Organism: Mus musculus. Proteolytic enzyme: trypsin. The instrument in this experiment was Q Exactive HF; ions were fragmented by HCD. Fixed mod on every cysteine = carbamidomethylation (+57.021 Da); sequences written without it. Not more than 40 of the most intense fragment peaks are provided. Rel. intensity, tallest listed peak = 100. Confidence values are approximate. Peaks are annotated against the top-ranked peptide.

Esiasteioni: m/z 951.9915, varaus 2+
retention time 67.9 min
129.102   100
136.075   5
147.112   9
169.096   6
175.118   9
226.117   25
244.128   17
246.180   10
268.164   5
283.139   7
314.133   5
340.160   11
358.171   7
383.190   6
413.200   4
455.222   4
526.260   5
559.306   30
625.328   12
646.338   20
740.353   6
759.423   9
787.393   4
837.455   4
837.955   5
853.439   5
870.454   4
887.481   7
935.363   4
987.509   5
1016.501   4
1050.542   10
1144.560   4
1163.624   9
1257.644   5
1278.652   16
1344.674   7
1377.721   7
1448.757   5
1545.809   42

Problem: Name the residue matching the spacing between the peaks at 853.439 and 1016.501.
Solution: They sit 163.062 apart, and that matches tyrosine (Y) (residue mass 163.063).

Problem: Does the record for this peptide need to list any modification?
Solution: No, nothing to report.

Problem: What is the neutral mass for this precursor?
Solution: Using (m/z − 1.00728) × 2, the mass is 1901.968 Da.

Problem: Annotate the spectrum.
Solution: 147.112 = y1 | 246.180 = y2 | 559.306 = y5 | 646.338 = y6 | 759.423 = y7 | 887.481 = y8 | 1050.542 = y9 | 1163.624 = y10 | 1278.652 = y11 | 1377.721 = y12 | 1448.757 = y13 | 1545.809 = y14 | 837.455 = y15 2+ | 358.171 = b4 | 455.222 = b5 | 526.260 = b6 | 625.328 = b7 | 740.353 = b8 | 853.439 = b9 | 1016.501 = b10 | 1144.560 = b11 | 1257.644 = b12 | 1344.674 = b13 | 129.102 = y1-H2O | 870.454 = y8-NH3 | 340.160 = b4-H2O | 169.096 = int PA | 244.128 = int DK | 268.164 = int PAV | 314.133 = int PSE | 383.190 = int PAVD | 413.200 = int PSEV | 136.075 = imm(Y) | 837.955 = y15 2+ isotope

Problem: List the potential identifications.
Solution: GGDKPAVDLYQLSPSEVK - 0.99

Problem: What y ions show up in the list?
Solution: y1, y2, y5, y6, y7, y8, y9, y10, y11, y12, y13, y14 and y15.

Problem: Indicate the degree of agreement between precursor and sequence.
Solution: Error in ppm: -2.6 (calculated m/z 951.9940).